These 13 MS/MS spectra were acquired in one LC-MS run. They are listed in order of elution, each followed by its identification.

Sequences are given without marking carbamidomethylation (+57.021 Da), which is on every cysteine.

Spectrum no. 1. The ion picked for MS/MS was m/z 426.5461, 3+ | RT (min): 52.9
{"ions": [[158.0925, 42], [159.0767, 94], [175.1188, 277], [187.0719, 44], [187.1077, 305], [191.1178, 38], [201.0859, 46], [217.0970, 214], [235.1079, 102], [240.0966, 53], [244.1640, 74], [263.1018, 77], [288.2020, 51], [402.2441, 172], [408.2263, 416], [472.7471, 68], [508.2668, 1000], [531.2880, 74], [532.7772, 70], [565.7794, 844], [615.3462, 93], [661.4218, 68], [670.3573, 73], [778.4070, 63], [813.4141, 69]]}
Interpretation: FDAEQRENLR - near certain, 99%
Neutral mass: 1276.616 Da; Residues the ladder does not order: Q5-R6
Peak identities: 158.0925 y1-NH3; 159.0767 internal DA-CO; 175.1188 y1; 187.0719 internal DA; 201.0859 internal AE; 235.1079 a2; 263.1018 b2; 288.2020 y2; 402.2441 y3; 408.2263 y6 2+; 472.7471 y7 2+; 508.2668 y8 2+; 531.2880 y4; 565.7794 y9 2+; 670.3573 y5-NH3

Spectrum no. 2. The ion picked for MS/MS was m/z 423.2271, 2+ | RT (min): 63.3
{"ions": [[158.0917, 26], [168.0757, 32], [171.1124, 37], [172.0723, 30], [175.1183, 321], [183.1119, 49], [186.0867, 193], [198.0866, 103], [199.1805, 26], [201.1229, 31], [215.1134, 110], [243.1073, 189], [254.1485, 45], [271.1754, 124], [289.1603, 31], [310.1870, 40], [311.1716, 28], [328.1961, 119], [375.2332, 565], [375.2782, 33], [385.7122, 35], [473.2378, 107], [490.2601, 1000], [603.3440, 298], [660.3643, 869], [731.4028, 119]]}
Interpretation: GGAGIDSLR - near certain, 99%
Neutral mass: 844.440 Da; Residues the ladder does not order: S7-L8
Peak identities: 158.0917 a3; 168.0757 b3-H2O; 171.1124 internal GI; 175.1183 y1; 183.1119 internal SL-H2O; 186.0867 b3; 201.1229 internal SL; 215.1134 a4; 243.1073 b4; 271.1754 y2-NH3; 375.2332 y3; 385.7122 y8-H2O 2+; 473.2378 y4-NH3; 490.2601 y4; 603.3440 y5; 660.3643 y6; 731.4028 y7

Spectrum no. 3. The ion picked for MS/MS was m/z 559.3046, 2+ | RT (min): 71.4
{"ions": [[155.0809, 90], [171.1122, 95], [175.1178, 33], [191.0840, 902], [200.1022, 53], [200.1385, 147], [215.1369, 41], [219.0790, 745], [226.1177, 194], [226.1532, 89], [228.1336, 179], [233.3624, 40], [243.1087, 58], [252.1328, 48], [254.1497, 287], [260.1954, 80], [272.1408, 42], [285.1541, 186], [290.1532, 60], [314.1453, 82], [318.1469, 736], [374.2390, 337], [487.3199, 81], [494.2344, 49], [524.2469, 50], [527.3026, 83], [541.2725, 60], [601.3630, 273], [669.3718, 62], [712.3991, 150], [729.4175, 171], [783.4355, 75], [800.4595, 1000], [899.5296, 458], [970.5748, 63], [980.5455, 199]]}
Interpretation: M[+15.9949]AVAQNLNIK - near certain, 99%
Neutral mass: 1116.595 Da; Residues the ladder does not order: I9-K10
Peak identities: 155.0809 b2-CH4SO; 171.1122 internal AV; 191.0840 a2; 200.1022 internal AQ; 200.1385 internal NL-CO; 219.0790 b2; 228.1336 internal NL; 243.1087 internal QN; 254.1497 b3-CH4SO; 260.1954 y2; 290.1532 a3; 314.1453 internal AQN; 318.1469 b3; 374.2390 y3; 487.3199 y4; 527.3026 precursor-CH4SO 2+; 601.3630 y5; 712.3991 y6-NH3; 729.4175 y6; 783.4355 y7-NH3; 800.4595 y7; 899.5296 y8; 970.5748 y9

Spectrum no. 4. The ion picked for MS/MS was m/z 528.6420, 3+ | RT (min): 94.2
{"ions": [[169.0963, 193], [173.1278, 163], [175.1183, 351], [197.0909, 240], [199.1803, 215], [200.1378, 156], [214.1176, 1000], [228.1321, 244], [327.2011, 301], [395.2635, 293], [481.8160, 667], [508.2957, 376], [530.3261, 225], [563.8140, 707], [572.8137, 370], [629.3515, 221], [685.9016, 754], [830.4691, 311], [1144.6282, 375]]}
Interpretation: VNLIEGKGDKLIER - near certain, 99%
Neutral mass: 1582.904 Da; Residues the ladder does not order: V1-N2, G6-K7, G8-K10, L11-E13
Peak identities: 175.1183 y1; 197.0909 b2-NH3; 200.1378 internal NL-CO; 214.1176 b2; 228.1321 internal NL; 327.2011 b3; 508.2957 y9 2+; 530.3261 y4; 563.8140 y10-H2O 2+; 572.8137 y10 2+; 685.9016 y12 2+; 830.4691 y7; 1144.6282 y10

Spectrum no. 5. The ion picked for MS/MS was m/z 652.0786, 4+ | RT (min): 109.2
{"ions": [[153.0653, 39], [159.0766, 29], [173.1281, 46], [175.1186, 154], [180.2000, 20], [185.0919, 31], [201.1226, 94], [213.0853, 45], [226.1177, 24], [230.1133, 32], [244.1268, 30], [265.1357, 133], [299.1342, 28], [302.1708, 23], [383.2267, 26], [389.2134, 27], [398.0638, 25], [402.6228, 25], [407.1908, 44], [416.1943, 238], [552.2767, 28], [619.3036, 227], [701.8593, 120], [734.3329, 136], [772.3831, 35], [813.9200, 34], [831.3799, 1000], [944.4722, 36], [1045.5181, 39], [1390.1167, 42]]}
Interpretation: DKGTGKEQSISITGASTLPDTEVDR - very likely, 90%
Neutral mass: 2604.285 Da; Residues the ladder does not order: D1-K2, G3-G5, K6-G14, A15-S16, T21-E22, V23-D24
Peak identities: 159.0766 internal GT; 173.1281 internal SI-CO; 175.1186 y1; 185.0919 internal PD-CO; 201.1226 internal SI; 213.0853 internal PD; 226.1177 b2-H2O; 230.1133 b5 2+; 244.1268 b2; 302.1708 internal SIT; 389.2134 y3; 407.1908 y7-H2O 2+; 416.1943 y7 2+; 619.3036 y5; 701.8593 b14 2+; 734.3329 y6; 772.3831 b16-NH3 2+; 831.3799 y7; 944.4722 y8; 1045.5181 y9

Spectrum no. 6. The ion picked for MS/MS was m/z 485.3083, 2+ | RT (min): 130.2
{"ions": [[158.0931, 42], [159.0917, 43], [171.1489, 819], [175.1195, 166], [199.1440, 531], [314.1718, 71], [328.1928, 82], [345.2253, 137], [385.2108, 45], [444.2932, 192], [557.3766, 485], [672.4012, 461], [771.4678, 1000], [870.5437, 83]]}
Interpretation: VVVDVIGIR - near certain, 98%
Neutral mass: 968.602 Da; Residues the ladder does not order: V5-I6, G7-I8
Peak identities: 158.0931 y1-NH3; 171.1489 a2; 175.1195 y1; 199.1440 b2; 314.1718 internal VVD; 328.1928 y3-NH3; 345.2253 y3; 385.2108 internal DVIG; 557.3766 y5; 672.4012 y6; 771.4678 y7; 870.5437 y8

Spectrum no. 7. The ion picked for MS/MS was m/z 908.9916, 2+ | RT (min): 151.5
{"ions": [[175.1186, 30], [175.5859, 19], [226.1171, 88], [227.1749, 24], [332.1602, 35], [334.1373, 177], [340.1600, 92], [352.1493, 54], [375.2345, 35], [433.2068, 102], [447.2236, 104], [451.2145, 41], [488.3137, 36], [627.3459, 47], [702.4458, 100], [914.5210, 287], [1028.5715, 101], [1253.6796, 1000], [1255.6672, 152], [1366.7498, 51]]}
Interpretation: VSYTLPQNPDTIITVR - near certain, 99%
Neutral mass: 1815.969 Da; Residues the ladder does not order: V1-T4, P6-Q7, P9-D10, T11-I12, T14-V15
Peak identities: 175.1186 y1; 226.1171 internal PQ; 227.1749 internal II; 332.1602 b3-H2O; 334.1373 internal SYT-H2O; 340.1600 internal PQN; 352.1493 internal SYT; 375.2345 y3; 433.2068 b4-H2O; 451.2145 b4; 488.3137 y4; 627.3459 y11 2+; 702.4458 y6; 914.5210 y8; 1028.5715 y9; 1253.6796 y11; 1366.7498 y12

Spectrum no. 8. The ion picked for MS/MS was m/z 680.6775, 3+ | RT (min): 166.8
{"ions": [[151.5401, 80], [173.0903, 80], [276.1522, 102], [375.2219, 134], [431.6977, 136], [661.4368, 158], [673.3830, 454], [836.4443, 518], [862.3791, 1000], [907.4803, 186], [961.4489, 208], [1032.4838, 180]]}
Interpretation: FGDRWAEVATAYGLQVEK - very likely, 90%
Neutral mass: 2039.011 Da; Residues the ladder does not order: F1-E7, G13-Q15, E17-K18
Peak identities: 173.0903 internal AT; 276.1522 y2; 375.2219 y3; 431.6977 b7 2+; 673.3830 y6; 836.4443 y7; 862.3791 b7; 907.4803 y8; 961.4489 b8; 1032.4838 b9

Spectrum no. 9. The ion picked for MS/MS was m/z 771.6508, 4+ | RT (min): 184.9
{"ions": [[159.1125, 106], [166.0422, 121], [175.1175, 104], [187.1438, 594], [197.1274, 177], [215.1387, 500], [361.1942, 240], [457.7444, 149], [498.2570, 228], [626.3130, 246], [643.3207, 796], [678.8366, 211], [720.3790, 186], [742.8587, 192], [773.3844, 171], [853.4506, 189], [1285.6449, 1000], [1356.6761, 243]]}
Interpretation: ITEDDEKKLLEATIQAPTSFNIQHWR - very likely, 90%
Neutral mass: 3082.574 Da; Residues the ladder does not order: I1-T2, E3-I14, P17-F20, N21-I22
Peak identities: 175.1175 y1; 187.1438 a2; 197.1274 b2-H2O; 215.1387 b2; 361.1942 y2; 498.2570 y3; 626.3130 y4; 643.3207 y10 2+; 678.8366 y11 2+; 742.8587 y12 2+; 853.4506 y6; 1285.6449 y10; 1356.6761 y11

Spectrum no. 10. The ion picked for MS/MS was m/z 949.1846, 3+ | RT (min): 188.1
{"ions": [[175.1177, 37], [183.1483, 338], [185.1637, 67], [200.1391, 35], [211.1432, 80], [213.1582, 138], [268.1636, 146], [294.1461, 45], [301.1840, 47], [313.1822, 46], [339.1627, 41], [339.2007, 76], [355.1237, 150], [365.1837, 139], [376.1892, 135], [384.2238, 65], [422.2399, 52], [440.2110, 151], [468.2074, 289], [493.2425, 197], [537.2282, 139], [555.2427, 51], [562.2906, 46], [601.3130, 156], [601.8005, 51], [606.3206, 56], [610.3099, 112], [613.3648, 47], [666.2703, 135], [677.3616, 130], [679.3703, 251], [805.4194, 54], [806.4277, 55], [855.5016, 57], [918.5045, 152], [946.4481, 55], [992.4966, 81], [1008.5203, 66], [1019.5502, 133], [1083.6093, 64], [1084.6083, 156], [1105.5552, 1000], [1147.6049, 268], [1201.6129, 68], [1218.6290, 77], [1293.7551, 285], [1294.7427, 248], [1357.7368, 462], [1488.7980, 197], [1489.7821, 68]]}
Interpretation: VLNGLKETYNSLGVPIAATVQAIQAM[+15.9949]K - very likely, 90%
Neutral mass: 2844.532 Da; Residues the ladder does not order: V1-L2, N3-G4, L5-T8, Y9-S11, L12-V14, P15-I16, A17-V20, M26-K27
Peak identities: 185.1637 a2; 213.1582 b2; 294.1461 y2; 301.1840 y3-CH4SO; 313.1822 internal QAI; 365.1837 y3; 384.2238 b4; 493.2425 y4; 601.3130 b11-H2O 2+; 601.8005 b11-NH3 2+; 606.3206 y5; 610.3099 b11 2+; 613.3648 y6-CH4SO; 677.3616 y6; 679.3703 y13 2+; 805.4194 y7; 806.4277 y7 M+1; 855.5016 b8; 1083.6093 y11-CH4SO; 1147.6049 y11; 1201.6129 b11-H2O; 1357.7368 y13; 1488.7980 b14

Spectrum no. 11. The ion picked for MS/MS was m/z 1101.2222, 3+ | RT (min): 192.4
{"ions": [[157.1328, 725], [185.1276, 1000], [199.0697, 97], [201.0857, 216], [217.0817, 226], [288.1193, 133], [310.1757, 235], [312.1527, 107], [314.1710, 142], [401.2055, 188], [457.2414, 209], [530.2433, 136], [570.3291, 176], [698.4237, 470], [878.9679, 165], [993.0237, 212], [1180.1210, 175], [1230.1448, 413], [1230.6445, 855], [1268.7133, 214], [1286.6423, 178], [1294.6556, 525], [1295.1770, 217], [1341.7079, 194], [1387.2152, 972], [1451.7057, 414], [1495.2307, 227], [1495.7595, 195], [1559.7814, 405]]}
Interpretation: IAESEGQQTFNILDRTDDTLQLDKLFYK - very likely, 90%
Neutral mass: 3300.645 Da; Residues the ladder does not order: I1-A2, G6-Q8, T9-D18, T19-D23, Y27-K28
Peak identities: 157.1328 a2; 185.1276 b2; 199.0697 internal ES-H2O; 201.0857 internal AE; 217.0817 internal ES; 288.1193 internal AES; 310.1757 y2; 314.1710 b3; 401.2055 b4; 457.2414 y3; 530.2433 b5; 570.3291 y4; 698.4237 y5; 1230.1448 y20 2+; 1230.6445 y20 2+ M+1; 1268.7133 y10

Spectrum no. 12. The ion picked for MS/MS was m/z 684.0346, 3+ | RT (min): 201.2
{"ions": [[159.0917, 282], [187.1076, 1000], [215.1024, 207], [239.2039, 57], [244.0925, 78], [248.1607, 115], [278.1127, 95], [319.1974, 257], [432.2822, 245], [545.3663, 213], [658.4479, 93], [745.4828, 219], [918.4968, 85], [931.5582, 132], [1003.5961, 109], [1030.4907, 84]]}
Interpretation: DVYNEGEKLAWSIIIATK - very likely, 90%
Neutral mass: 2049.082 Da; Residues the ladder does not order: D1-V2, Y3-A10, T17-K18
Peak identities: 159.0917 immonium W; 187.1076 a2; 215.1024 b2; 244.0925 internal NE; 248.1607 y2; 278.1127 internal YN; 319.1974 y3; 432.2822 y4; 545.3663 y5; 658.4479 y6; 745.4828 y7; 918.4968 y16 2+; 931.5582 y8; 1030.4907 b9-H2O

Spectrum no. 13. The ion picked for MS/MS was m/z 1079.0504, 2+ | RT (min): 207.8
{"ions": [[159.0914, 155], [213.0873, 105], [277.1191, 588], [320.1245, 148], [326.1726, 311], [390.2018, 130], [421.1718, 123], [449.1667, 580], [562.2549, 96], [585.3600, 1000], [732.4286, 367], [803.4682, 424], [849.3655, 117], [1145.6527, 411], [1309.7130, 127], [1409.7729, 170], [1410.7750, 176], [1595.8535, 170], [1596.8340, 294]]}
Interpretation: GDFEIWTYGATIAFPDLLK - near certain, 99%
Neutral mass: 2156.086 Da; Residues the ladder does not order: G1-F3, G9-I12, P15-K19
Peak identities: 159.0914 immonium W; 213.0873 internal PD; 277.1191 internal FE; 320.1245 b3; 326.1726 internal PDL; 390.2018 internal FEI; 421.1718 a4; 449.1667 b4; 562.2549 b5; 585.3600 y5; 732.4286 y6; 803.4682 y7; 849.3655 b7; 1145.6527 y11; 1409.7729 y13; 1410.7750 y13 M+1; 1595.8535 y14

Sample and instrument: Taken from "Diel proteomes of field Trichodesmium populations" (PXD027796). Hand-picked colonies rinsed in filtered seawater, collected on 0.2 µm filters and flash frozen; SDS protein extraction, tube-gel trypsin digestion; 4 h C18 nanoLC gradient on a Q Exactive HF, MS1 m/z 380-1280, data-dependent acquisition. Sample details: organism: Trichodesmium; material: colonies of mixed morphology; setting: open ocean surface, subtropical Atlantic; extract: SDS protein extract, tryptic digest. Protein digestion was performed with trypsin. The data come from Q Exactive HF.